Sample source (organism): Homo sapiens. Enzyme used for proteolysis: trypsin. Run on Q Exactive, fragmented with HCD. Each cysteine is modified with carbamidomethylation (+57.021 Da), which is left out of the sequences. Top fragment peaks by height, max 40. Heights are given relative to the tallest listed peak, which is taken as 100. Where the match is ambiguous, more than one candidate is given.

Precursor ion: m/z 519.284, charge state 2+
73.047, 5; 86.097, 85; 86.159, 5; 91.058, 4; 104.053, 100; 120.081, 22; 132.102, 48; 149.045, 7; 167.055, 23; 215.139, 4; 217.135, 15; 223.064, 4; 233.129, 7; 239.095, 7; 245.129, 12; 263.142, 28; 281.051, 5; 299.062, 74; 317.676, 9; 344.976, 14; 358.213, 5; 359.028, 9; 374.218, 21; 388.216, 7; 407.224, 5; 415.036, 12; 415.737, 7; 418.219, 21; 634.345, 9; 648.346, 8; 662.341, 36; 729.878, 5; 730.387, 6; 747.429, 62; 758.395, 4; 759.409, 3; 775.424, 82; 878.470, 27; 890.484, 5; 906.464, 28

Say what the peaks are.
- y1+ +I, 132.10
- y2+ +M, 263.14
- y7+, 890.48
- b3+ +FNR, 418.22
- b5+ +PF, 662.34
- b6+ +L, 775.42
- b6++, 388.22
- b7+ +M, 906.46
- y2-H2O+, 245.13
- y3-H2O+, 358.21
- b6-NH3+, 758.40
- a5+, 634.35
- a6+, 747.43
- a7+, 878.47
- imm L/I, 86.10
- imm M, 104.05
- imm F, 120.08

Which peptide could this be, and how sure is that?
FNRPFLMI
Reliability: 0.98
Alternative assignments: none close

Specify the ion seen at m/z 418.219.
You are looking at b3+ at m/z 418.219, which corresponds to the first 3 residues (FNR), charge 1+.

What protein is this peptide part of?
Alpha-1-antichymotrypsin (SERPINA3, P01011), residues 395 to 402.